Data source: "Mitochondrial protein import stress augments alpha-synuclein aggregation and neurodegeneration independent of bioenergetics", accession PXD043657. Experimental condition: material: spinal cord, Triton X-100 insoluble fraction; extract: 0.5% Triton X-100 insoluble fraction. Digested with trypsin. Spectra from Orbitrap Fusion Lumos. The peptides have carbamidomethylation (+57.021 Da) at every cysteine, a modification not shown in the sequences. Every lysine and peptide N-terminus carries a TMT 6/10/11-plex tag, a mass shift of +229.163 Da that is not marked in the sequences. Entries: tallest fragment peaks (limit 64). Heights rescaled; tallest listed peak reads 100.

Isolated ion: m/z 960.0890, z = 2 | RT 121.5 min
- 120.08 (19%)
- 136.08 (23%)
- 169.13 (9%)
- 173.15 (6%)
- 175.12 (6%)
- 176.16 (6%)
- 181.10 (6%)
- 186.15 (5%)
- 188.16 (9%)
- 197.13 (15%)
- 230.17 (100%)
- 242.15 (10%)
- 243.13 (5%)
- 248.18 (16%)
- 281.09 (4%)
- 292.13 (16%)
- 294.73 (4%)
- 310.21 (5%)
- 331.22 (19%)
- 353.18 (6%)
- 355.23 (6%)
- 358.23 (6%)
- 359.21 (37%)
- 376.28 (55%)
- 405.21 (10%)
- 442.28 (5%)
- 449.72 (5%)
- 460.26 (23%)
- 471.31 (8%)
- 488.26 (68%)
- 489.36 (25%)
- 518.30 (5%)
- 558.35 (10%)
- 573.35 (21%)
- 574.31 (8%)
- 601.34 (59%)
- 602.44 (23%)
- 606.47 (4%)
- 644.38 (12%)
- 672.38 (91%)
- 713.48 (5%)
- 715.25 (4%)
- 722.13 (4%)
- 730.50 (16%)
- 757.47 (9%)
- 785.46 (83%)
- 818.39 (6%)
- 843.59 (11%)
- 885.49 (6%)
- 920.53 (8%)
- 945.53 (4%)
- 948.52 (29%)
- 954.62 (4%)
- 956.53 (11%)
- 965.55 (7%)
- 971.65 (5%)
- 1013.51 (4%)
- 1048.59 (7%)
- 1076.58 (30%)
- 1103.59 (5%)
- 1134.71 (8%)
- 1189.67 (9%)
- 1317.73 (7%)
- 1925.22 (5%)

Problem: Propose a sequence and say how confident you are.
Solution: EELALYQIQLLK
Match probability: 99%

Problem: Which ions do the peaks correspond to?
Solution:
ion	m/z
y1	376.28
y2	489.36
y3	602.44
y4	730.50
y5	843.59
y6	971.65
y7	1134.71
b1	359.21
b2	488.26
b3	601.34
b4	672.38
b5	785.46
b6	948.52
b7	1076.58
b8	1189.67
b9	1317.73
y4-NH3	713.48
y6-NH3	954.62
a1	331.22
a2	460.26
a3	573.35
a4	644.38
a5	757.47
a6	920.53
a7	1048.59
internal-QI	242.15
internal-EL	243.13
internal-YQ	292.13
internal-IQL	355.23
internal-LYQ	405.21
internal-LYQI	518.30
imm. Y	136.08
whole tag	230.17